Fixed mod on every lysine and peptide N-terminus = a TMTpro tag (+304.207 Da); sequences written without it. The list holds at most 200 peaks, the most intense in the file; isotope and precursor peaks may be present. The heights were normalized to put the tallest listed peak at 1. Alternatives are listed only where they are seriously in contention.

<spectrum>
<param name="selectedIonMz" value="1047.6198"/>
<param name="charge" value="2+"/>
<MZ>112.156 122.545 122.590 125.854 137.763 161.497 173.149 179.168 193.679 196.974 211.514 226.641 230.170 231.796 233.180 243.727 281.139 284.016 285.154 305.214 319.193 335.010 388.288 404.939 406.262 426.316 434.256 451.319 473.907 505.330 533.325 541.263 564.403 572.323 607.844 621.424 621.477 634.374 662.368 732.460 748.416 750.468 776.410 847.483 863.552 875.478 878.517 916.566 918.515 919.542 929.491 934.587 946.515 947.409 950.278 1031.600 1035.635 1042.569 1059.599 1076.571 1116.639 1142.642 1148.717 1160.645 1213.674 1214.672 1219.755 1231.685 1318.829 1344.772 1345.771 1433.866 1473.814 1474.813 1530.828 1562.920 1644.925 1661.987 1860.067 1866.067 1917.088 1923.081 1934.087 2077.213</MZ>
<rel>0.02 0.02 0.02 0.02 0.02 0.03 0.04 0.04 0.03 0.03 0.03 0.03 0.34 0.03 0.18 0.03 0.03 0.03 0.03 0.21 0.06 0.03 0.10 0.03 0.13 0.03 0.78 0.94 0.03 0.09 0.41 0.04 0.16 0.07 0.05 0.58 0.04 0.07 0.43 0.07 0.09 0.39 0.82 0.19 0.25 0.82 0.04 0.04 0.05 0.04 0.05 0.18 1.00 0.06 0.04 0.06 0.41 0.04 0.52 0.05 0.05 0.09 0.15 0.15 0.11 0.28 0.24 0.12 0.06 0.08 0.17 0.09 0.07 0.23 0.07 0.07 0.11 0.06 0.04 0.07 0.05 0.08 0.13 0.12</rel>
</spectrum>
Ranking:
- EVENVAITALEGLK	secure, 99%
Monoisotopic mass: 2093.2229 Da
Matched intensity: 75%
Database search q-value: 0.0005
Protein: Creatine kinase S-type, mitochondrial (Ckmt2, Q6P8J7)
Organism: Mus musculus
Order not shown by the fragments: none
Assignments:
946.515 b6+
451.319 y1+
875.478 b5+
776.410 b4+
434.256 b1+
621.424 y3+
1059.599 b7+
662.368 b3+
533.325 b2+
1035.635 y7+
750.468 y4+
863.552 y5+
1219.755 y9+
305.214 cleaved tag
847.483 a5+
934.587 y6+
564.403 y2+
1148.717 y8+
1160.645 b8+
406.262 a1+
1231.685 b9+
1213.674 b9-H2O+
1142.642 b8-H2O+
505.330 a2+
748.416 a4+
1344.772 b10+
1530.828 b12+
732.460 y4-H2O+
1473.814 b11+
634.374 a3+
1318.829 y10+
1031.600 a7+
918.515 a6+
929.491 b6-NH3+
1042.569 b7-NH3+
285.154 internal-NVA

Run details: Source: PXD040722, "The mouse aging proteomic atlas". The specimen is from Mus musculus. Sample details: strain: C57BL/6J; genotype: wild type; mixed in run: ages 6, 15, 24 and 30 months. Digestion protease: trypsin. Instrument of acquisition: Orbitrap Fusion Lumos.